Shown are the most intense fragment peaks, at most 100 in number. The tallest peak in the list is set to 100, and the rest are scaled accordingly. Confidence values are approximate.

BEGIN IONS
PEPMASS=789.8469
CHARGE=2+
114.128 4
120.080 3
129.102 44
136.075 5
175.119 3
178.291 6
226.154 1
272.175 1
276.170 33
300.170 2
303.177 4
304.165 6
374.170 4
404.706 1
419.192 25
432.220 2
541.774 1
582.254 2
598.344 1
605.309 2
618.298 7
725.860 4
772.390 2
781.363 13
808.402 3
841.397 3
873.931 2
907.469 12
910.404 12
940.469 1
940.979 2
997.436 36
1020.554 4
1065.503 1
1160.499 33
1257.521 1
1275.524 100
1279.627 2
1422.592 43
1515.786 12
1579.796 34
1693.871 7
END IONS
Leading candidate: (cam)-VFDYSEYWEGAR (75%) / another sequence or form (25%)
Measured neutral mass: 1577.679 Da
Ions assigned:
m/z 1275.524: y10+
m/z 129.102: a1+
m/z 1422.592: y11+
m/z 997.436: y8+
m/z 276.170: a2+
m/z 1160.499: y9+
m/z 419.192: b3+
m/z 781.363: y6+
m/z 910.404: y7+
m/z 618.298: y5+
m/z 304.165: b2+
m/z 136.075: immonium Y
m/z 303.177: y3+
m/z 120.080: immonium F
m/z 175.119: y1+
m/z 432.220: y4+
m/z 582.254: b4+
m/z 1257.521: y10-H2O+

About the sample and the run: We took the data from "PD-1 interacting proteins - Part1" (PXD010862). Sample: Mus musculus. Experimental condition: material: CD4+ effector T cells; extract: Strep-Tactin affinity purification of PD-1 complexes. Enzyme: trypsin. Spectra from Orbitrap Fusion Lumos. The peak lists were processed by MaxQuant, which moves fragments of known charge to their 1+ m/z.